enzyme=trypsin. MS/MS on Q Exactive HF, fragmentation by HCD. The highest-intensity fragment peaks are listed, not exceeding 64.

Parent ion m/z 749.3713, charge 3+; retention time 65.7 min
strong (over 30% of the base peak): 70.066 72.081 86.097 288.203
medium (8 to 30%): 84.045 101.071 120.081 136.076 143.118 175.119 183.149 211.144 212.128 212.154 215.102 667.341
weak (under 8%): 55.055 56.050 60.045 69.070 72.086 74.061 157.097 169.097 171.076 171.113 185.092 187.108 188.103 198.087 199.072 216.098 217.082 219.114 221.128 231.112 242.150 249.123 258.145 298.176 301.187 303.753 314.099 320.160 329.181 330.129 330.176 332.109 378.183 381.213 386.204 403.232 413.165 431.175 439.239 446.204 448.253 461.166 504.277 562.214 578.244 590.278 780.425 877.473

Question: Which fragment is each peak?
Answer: imm(S) = 60.045, imm(P) = 70.066, imm(V) = 72.081, imm(T) = 74.061, imm(Q-NH3) = 84.045, imm(L/I) = 86.097, imm(Q) = 101.071, imm(F) = 120.081, imm(Y) = 136.076, int. GI-CO = 143.118, int. SP-CO = 157.097, int. GI = 171.113, y1 = 175.119, int. PI-CO = 183.149, int. SP = 185.092, a2 = 187.108, int. QS-CO = 188.103, int. QS-H2O = 198.087, int. DT-H2O = 199.072, int. PI = 211.144, b2 = 215.102, int. QS = 216.098, int. DT = 217.082, int. FA = 219.114, int. TF-CO = 221.128, int. TF-H2O = 231.112, int. IQ = 242.150, int. TF = 249.123, int. SGI = 258.145, y2 = 288.203, int. SPI = 298.176, int. DDT-H2O = 314.099, int. TFA = 320.160, int. IQS = 329.181, b3 = 330.129, int. DDT = 332.109, y3-NH3 = 386.204, y3 = 403.232, b4-H2O = 413.165, b4 = 431.175, y7++ = 439.239, y4 = 504.277, b5 = 578.244, int. PIYTD = 590.278, y5 = 667.341, y6 = 780.425, y7 = 877.473

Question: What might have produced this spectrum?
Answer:
  VDDTFTFASGIQSPIYTDLR (confidence 99%)

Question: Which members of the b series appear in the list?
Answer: b2, b3, b4 and b5.

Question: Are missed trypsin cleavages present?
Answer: There are none.